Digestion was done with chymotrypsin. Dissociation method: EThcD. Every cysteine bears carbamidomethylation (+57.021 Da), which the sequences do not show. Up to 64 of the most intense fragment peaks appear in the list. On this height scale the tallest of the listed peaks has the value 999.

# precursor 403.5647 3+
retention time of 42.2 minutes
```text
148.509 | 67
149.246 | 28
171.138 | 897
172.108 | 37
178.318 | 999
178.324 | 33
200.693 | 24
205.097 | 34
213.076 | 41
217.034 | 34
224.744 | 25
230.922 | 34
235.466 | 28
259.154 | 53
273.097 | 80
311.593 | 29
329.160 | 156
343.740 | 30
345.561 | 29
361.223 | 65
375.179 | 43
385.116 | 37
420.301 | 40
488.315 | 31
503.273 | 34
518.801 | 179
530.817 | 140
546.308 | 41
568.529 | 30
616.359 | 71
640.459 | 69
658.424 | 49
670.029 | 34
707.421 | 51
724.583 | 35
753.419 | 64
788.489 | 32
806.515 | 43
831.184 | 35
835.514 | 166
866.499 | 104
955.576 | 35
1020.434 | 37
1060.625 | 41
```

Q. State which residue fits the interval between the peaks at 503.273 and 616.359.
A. A difference of 113.086 is observed; it matches leucine or isoleucine (L/I), residue mass 113.084.

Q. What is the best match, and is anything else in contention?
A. TAPGLHLKQPF
Probability correct: 0.99

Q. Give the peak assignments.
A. {"y9++": 518.801, "z3": 375.179, "z4": 503.273, "z5": 616.359, "z6": 753.419, "z7": 866.499, "z10++": 546.308, "c7": 707.421, "c8": 835.514, "c10": 1060.625, "c10++": 530.817}